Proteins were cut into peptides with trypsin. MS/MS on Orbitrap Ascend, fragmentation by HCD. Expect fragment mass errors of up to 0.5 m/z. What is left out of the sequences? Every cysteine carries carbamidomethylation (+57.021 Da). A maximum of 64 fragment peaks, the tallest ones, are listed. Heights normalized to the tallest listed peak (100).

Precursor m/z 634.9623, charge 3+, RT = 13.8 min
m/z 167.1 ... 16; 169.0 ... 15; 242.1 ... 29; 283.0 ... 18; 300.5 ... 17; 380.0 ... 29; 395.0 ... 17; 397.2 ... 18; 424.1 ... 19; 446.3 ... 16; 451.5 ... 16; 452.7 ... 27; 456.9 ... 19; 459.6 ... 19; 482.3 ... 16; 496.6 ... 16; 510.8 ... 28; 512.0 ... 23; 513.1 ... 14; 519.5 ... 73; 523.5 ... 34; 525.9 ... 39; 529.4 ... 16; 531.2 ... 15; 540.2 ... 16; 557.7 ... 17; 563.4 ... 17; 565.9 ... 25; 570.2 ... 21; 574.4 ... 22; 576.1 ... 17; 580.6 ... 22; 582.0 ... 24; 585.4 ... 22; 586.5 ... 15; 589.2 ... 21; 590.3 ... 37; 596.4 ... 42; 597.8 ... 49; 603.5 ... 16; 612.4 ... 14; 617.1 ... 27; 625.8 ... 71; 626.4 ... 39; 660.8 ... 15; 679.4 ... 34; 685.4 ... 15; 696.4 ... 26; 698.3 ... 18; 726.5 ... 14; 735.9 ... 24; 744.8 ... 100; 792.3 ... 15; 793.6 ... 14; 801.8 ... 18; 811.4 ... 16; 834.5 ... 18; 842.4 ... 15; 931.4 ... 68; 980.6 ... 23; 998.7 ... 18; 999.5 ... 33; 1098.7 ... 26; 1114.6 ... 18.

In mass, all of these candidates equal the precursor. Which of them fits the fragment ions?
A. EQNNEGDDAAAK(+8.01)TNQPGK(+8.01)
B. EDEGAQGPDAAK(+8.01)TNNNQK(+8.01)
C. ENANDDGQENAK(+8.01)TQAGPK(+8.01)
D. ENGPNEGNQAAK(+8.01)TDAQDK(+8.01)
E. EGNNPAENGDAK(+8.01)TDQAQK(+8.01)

E.

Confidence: near certain
Annotation:
744.8	y14²⁺
596.4	y11²⁺
510.8	y9²⁺
696.4	y13²⁺
801.8	y15²⁺ or b16-H2O²⁺
698.3	y6
283.0	y2 or b3-H2O
834.5	y7
397.2	b4-H2O
482.3	y4
603.5	b12²⁺
169.0	b2-H2O
660.8	y12²⁺